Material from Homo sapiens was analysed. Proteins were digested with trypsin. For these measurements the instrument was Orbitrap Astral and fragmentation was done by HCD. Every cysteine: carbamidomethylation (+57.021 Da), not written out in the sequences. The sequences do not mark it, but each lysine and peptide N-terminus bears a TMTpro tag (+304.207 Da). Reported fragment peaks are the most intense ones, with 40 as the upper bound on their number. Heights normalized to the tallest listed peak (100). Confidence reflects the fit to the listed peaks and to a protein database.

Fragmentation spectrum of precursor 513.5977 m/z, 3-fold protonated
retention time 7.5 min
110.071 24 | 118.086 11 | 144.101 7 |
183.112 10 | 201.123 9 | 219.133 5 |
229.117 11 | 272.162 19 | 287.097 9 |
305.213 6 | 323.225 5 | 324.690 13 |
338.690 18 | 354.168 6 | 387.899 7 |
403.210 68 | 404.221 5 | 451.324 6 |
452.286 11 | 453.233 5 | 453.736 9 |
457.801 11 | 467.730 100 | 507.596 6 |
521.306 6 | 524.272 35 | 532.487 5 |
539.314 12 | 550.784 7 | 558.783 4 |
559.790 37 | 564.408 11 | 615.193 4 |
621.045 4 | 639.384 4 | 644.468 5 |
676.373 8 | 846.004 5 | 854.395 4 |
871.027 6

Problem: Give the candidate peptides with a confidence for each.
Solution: FSHEEIAMATV
Match confidence: 0.99

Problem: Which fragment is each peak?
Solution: 110.071: Imm-H, 118.086: y1, 201.123: y2-H2O, 219.133: y2, 272.162: y3-H2O, 305.213: cleaved tag, 338.690: b3++, 403.210: b4++, 452.286: b1, 467.730: b5++, 507.596: prec-H2O+++, 521.306: b2-H2O, 524.272: b6++, 539.314: b2, 550.784: b7-H2O++, 559.790: b7++, 676.373: b3

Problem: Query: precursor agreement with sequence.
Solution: Theoretical m/z = 513.5996, thus error = -3.8 ppm.

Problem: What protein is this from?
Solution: Fructose-bisphosphate aldolase A (ALDOA, P04075), residues 244 to 254.

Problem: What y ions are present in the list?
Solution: y1 and y2.

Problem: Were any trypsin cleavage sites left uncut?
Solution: None present.